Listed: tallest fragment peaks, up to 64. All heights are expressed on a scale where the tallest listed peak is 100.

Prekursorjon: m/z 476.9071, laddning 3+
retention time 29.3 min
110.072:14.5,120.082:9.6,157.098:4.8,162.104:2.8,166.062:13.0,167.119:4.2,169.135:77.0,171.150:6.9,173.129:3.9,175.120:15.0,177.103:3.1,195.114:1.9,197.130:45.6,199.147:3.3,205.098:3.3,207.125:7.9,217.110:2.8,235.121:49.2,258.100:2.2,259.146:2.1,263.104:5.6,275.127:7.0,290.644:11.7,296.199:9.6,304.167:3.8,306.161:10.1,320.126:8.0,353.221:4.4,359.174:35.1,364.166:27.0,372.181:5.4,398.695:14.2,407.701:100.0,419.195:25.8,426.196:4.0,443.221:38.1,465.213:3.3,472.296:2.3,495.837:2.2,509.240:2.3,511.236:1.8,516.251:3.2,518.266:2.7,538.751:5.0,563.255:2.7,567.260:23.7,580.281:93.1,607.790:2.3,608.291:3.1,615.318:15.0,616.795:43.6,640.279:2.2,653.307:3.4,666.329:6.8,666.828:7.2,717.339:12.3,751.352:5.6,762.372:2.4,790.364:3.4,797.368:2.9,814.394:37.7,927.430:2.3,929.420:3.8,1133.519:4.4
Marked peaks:
- y1, 175.120
- y2, 306.161
- y3, 443.221
- y4, 580.281
- y4++, 290.644
- y5, 717.339
- y5++, 359.174
- y6, 814.394
- y6++, 407.701
- y7, 929.420
- y7++, 465.213
- y8++, 538.751
- y9, 1133.519
- y9++, 567.260
- y10++, 616.795
- y11++, 666.329
- b2, 197.130
- b3, 296.199
- b4, 353.221
- b6, 615.318
- y3-NH3, 426.196
- y4-NH3, 563.255
- y6-NH3, 797.368
- y10-H2O++, 607.790
- a2, 169.135
- internal VG, 157.098
- internal VV-CO, 171.150
- internal GF-CO, 177.103
- internal VV, 199.147
- internal GF, 205.098
- internal PH-CO, 207.125
- internal PH, 235.121
- internal FD, 263.104
- internal HH, 275.127
- internal VGF, 304.167
- internal GFD, 320.126
- internal PHH, 372.181
- internal VGFD, 419.195
- internal PHHH, 509.240
- internal PHHHM, 640.279
- immonium H, 110.072
- immonium F, 120.082
- y10-H2O++ 13C, 608.291
- y11++ 13C, 666.828
Sequence: PVVGFDPHHHMR
Match probability: 99%
Other contenders: nothing close
PTMs: none
Formula: C64H93N21O15S
Error: +8.0 ppm
Intensity explained: 88%
Bonds covered: 11 of 11
Stretches of unproven order: none

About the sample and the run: The sample under study is from Homo sapiens. The peptide ions were fragmented by HCD.